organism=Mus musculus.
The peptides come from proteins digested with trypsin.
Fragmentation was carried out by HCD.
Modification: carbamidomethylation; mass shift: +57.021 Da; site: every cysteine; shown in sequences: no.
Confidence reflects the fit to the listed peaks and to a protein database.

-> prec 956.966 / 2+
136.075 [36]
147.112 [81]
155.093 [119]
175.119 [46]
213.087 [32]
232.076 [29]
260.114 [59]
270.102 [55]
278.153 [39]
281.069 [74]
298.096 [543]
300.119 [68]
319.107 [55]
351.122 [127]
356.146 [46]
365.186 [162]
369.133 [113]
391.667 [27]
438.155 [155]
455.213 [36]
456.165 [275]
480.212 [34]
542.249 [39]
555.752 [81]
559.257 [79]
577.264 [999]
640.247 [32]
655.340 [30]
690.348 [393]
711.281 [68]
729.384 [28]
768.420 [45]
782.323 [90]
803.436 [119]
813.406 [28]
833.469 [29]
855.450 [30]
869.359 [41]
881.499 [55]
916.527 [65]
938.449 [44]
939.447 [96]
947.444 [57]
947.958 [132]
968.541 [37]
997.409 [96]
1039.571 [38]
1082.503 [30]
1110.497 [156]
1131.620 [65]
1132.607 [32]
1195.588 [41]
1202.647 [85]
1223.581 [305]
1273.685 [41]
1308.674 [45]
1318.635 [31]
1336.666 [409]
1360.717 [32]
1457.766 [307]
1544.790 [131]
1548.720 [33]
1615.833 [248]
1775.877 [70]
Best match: HCASPSAASQLILPDSMK
Probability: 99%
Explained intensity: 86%
Bond coverage: 17 of 17
Species: Mus musculus
Residues whose order the peaks leave open: none
Marked peaks:
- y1, 147.112
- PD internal, 213.087
- CA internal, 232.076
- a2, 270.102
- y2, 278.153
- b2, 298.096
- PDS internal, 300.119
- CAS internal, 319.107
- b3-H2O, 351.122
- y3, 365.186
- b3, 369.133
- b4-H2O, 438.155
- b4, 456.165
- y4, 480.212
- b11++, 555.752
- y5-H2O, 559.257
- y5, 577.264
- b6, 640.247
- y6, 690.348
- b7, 711.281
- y14++, 729.384
- b8, 782.323
- y7, 803.436
- b9, 869.359
- y8, 916.527
- precursor-H2O++, 947.958
- b10, 997.409
- a11, 1082.503
- b11, 1110.497
- y10, 1131.620
- a12, 1195.588
- y11, 1202.647
- b12, 1223.581
- y12, 1273.685
- a13, 1308.674
- b13-H2O, 1318.635
- b13, 1336.666
- y13, 1360.717
- y14, 1457.766
- y15, 1544.790
- b15, 1548.720
- y16, 1615.833
- y17, 1775.877